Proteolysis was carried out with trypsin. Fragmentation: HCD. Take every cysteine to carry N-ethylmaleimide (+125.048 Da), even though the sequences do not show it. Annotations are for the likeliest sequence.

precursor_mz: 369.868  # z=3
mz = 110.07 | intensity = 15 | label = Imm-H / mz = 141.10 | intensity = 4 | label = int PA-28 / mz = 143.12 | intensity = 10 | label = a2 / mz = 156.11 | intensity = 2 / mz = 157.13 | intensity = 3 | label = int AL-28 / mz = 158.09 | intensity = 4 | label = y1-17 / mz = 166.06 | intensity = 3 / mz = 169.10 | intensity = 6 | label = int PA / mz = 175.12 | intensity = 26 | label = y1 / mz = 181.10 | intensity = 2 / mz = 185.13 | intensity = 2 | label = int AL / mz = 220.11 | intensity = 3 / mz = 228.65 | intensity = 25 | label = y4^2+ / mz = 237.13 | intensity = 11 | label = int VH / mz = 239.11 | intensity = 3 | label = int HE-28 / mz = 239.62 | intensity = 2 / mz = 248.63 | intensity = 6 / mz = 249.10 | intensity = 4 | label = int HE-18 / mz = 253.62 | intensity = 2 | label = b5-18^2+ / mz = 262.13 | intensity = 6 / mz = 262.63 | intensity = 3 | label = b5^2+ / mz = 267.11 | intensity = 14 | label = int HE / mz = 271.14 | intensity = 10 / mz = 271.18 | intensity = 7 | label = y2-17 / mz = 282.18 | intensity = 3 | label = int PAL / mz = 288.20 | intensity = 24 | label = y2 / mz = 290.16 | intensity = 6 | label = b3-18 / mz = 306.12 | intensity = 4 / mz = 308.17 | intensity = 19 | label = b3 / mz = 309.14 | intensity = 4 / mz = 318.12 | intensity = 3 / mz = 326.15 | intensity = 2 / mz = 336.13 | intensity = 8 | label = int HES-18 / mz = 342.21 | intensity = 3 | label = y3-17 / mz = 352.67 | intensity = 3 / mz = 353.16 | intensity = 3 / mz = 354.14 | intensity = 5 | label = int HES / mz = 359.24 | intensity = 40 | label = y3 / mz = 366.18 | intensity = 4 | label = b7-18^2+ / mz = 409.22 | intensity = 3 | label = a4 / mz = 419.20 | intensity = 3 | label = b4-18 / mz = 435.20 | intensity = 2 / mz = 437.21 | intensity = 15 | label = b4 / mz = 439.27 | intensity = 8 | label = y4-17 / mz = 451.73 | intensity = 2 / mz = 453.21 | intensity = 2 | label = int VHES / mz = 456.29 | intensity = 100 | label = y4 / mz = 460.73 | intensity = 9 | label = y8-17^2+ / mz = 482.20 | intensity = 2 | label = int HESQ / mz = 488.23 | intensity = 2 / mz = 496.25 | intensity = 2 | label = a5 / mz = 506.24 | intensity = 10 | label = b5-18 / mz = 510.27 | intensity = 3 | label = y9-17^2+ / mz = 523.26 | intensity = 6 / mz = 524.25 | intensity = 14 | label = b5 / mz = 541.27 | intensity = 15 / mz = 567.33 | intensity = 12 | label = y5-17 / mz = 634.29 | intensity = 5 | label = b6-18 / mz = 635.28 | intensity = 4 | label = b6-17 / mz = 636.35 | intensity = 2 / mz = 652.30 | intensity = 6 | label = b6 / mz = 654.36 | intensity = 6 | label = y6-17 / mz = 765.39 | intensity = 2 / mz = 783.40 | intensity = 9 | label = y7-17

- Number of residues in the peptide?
  Number of residues: 10.

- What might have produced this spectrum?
  AVHESQPALR
Match probability: 99%

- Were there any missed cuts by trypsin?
  No, none.

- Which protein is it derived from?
  General negative regulator of transcription subunit 1 (AAT19DRAFT_13623, A0A2T0AC32, Rhodotorula toruloides), residues 72 to 81 (not unique: other genes encoding it, 1).